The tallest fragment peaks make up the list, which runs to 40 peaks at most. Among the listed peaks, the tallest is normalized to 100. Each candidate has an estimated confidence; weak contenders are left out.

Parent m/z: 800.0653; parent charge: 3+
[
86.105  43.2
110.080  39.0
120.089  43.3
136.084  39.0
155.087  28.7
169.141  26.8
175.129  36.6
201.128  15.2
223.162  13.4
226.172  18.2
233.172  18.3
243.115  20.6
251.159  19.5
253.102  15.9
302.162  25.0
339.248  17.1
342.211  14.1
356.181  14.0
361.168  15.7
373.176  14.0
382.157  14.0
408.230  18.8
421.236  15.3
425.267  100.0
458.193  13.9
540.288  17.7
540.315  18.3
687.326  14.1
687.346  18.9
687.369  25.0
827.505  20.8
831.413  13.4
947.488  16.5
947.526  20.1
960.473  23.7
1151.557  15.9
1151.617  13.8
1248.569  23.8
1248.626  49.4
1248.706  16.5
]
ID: LGPVYTNQNYPGFFIFDHLR, 90%
PTMs: none
Molecular formula: C115H160N28O29
Calculated mass: 2397.1906 Da
Mass error: -6.9 ppm
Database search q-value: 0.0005
Order not fixed by the main ion series: L1-P11, G12-F13, F14-I15, H18-R20
Matched peaks: 408.230: y3-NH3 | 425.267: y3 | 540.288: y4 | 687.346: y5 | 947.526: y7 | 1151.617: y9

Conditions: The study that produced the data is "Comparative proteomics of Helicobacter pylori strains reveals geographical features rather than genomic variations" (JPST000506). Experimental condition: organism: Helicobacter pylori. Enzyme used for proteolysis: trypsin.